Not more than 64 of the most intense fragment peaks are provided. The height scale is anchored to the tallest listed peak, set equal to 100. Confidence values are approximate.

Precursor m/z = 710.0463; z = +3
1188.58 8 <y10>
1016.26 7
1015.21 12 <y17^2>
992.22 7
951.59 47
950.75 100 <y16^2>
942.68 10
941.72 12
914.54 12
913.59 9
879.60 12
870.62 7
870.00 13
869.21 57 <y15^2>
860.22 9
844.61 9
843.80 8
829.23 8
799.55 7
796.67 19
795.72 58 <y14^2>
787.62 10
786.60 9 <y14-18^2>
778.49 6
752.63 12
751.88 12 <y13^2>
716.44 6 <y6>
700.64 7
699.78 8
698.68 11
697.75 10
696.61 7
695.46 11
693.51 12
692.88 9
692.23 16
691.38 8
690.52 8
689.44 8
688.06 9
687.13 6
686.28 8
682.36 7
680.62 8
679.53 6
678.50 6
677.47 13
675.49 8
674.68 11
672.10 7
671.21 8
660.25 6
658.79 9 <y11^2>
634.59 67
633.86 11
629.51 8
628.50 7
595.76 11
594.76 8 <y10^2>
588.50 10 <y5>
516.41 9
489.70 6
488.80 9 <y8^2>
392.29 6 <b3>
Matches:
- VEYFSSVKPDLFKDVINK - 0.99
Modifications: none; Formula: C100H154N22O29; Monoisotopic mass: 2127.1252 Da; Error: -3.8 ppm; Matched intensity: 35%; Cleavages seen: 10 of 17; Measured neutral mass: 2127.117 Da

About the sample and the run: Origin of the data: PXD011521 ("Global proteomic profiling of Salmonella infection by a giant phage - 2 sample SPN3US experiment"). Digested with trypsin. Which instrument? LTQ Orbitrap Velos. MS2 resolution: low (0.5 m/z tolerance).